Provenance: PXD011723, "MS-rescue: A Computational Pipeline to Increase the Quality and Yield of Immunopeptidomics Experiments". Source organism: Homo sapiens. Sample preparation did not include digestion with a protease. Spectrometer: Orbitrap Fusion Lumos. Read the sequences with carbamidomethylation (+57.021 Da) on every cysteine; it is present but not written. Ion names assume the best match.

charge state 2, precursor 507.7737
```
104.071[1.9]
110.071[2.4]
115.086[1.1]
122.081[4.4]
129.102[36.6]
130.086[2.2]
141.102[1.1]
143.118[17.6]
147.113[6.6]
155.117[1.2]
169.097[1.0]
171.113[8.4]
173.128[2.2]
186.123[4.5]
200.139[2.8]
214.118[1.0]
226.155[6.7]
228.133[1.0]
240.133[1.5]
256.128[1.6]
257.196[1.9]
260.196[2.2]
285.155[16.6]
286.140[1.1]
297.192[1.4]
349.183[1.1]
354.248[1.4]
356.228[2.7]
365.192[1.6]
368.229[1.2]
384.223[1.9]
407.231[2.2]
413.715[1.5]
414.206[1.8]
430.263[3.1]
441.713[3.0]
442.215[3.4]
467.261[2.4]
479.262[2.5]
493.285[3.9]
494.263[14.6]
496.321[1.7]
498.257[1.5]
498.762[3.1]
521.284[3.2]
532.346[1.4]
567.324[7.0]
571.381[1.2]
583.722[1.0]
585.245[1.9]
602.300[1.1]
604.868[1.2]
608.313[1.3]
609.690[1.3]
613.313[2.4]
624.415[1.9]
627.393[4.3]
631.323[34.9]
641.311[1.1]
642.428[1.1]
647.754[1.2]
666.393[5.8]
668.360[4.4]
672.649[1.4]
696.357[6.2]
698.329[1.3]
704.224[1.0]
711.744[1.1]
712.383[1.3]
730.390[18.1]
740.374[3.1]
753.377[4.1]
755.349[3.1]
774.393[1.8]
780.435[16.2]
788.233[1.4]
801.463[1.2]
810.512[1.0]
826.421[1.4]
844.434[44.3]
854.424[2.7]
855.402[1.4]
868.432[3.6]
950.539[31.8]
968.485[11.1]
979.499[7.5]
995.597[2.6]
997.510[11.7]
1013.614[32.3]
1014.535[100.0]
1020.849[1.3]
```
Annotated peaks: y1 +K 147.11, y2 +L 260.20, y3 +M(+15.99) 407.23, y4 +S 494.26, y5 +H 631.32, y6 +V 730.39, y7 +N 844.43, y8^2 +L 479.26, b2 +GL 171.11, b3 +N 285.16, b4 +V 384.22, b5 +H 521.28, b6 +S 608.31, b7 +M(+15.99) 755.35, b8 +L 868.43, y1-18 129.10, y1-17 130.09, y4-64 430.26, y5-64 567.32, y5-18 613.31, y6-64 666.39, y6-18 712.38, y7-64 780.44, y7-18 826.42, y7-18^2 413.72, y7-17^2 414.21, a2 143.12, a4 356.23, a5 493.29, precursor 1014.54, immonium H 110.07
Peptide call: GLNVHSM(+15.99)LK
Reliability: 99%
Alternative assignments: none
Modifications: oxidation on M7
Monoisotopic mass: 1013.5328 Da
Mass error: +0.0 ppm
Share of listed intensity explained: 64%
Cleavages seen: 8 of 8
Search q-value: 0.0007
Source protein: Large ribosomal subunit protein uL4m (MRPL4, Q9BYD3)
Residues: 247-255
Taxon: Homo sapiens
Observed mass: 1013.533 Da
Residues whose order the peaks leave open: none